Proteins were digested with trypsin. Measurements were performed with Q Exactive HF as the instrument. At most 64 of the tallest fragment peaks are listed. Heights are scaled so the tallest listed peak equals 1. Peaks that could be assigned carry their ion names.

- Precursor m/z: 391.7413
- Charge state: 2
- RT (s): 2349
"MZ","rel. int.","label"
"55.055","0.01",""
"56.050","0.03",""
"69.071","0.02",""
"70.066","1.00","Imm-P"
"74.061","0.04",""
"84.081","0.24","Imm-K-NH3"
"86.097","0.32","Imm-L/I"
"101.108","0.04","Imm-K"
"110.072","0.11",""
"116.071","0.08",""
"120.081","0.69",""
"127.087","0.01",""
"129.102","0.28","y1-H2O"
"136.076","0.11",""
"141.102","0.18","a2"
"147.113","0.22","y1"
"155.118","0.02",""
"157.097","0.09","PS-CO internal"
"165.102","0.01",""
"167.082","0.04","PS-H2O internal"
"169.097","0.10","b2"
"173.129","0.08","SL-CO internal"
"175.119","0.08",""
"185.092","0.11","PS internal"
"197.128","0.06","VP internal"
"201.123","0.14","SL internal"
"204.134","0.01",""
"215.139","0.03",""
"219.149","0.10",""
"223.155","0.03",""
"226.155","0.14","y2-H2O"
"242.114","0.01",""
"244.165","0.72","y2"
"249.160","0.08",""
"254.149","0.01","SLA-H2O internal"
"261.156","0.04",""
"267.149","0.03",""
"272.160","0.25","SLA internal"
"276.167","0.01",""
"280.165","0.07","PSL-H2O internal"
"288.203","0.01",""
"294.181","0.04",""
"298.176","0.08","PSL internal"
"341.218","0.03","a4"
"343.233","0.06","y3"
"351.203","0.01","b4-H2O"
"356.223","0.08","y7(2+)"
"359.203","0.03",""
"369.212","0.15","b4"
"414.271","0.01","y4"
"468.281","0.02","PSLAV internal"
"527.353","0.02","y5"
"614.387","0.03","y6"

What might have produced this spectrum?
APSLAVPK (secure)